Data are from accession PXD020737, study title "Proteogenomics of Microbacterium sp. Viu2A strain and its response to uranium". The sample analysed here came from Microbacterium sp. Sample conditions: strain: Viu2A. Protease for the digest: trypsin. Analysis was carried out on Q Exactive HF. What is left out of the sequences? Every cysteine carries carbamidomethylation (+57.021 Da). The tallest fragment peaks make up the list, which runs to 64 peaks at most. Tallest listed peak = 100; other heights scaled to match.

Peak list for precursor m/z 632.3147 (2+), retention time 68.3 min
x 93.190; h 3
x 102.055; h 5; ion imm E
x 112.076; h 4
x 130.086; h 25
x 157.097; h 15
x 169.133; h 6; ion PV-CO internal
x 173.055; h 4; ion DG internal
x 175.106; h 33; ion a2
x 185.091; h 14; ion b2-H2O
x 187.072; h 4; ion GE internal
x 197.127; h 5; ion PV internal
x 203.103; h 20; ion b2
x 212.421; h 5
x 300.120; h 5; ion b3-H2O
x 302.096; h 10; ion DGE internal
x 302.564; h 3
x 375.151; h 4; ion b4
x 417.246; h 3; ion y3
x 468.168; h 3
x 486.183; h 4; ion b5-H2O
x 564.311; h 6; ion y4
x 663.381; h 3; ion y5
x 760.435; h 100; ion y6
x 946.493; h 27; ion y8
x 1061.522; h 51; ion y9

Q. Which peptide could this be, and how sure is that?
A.
1) TTDGEPVFLER (99%)

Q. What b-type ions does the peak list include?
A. b2 and b4.

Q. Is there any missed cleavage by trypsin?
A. No, none.